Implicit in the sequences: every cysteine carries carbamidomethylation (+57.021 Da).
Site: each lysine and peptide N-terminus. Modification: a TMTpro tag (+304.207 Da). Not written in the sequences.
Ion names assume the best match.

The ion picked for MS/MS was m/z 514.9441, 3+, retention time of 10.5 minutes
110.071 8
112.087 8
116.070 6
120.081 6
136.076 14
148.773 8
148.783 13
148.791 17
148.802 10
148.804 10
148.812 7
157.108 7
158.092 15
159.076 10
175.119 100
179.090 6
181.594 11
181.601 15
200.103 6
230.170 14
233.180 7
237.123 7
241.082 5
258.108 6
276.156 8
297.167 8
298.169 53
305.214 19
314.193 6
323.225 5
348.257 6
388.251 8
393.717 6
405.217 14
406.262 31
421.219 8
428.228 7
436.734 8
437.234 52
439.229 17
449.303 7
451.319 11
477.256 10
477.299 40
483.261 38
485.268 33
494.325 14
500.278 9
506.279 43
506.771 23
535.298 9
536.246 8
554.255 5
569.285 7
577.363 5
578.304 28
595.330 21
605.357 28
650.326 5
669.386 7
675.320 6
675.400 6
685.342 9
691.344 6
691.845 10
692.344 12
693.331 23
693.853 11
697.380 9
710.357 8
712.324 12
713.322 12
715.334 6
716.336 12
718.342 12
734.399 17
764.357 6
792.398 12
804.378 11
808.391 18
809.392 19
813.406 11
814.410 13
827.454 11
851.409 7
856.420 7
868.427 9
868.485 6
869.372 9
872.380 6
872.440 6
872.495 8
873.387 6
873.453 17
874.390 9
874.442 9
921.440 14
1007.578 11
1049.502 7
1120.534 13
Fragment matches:
175.119	y1
595.330	y4
298.169	y4^2+
710.357	y5
405.217	y6^2+
569.285	y9^2+
406.262	b1
477.299	b2
605.357	b3
734.399	b4
157.108	y1-H2O
158.092	y1-NH3
314.193	y2-NH3
477.256	y3-NH3
578.304	y4-NH3
692.344	y5-H2O
693.331	y5-NH3
792.398	y6-NH3
921.440	y7-NH3
1049.502	y8-NH3
1120.534	y9-NH3
449.303	a2
577.363	a3
421.219	int TYR
536.246	int DTYR
112.087	imm. R-NH3
136.076	imm. Y
305.214	whole tag
Peptide call: TAQEVDTYRR
Estimated confidence: confident, 99%
Calculated monoisotopic mass: 1541.8123 Da; Intensity explained: 40%; Cleavages seen: 7 of 9; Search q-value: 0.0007; Order not fixed by the main ion series: T7-R9

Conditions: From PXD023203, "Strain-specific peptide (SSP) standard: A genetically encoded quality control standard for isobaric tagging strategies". Sample from Mus musculus. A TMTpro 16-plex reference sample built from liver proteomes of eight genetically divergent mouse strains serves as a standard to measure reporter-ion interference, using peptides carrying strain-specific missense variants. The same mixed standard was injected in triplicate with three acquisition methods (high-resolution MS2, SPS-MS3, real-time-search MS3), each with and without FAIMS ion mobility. Recorded for this sample: material: liver; mixed channels: liver from 8 mouse strains (129S1/SvImJ, A/J, C57BL/6J, CAST/EiJ, NOD/ShiLtJ, NZO/HlLtJ, PWK/PhJ, WSB/EiJ). Protease: trypsin. These are HCD spectra acquired on Orbitrap Eclipse.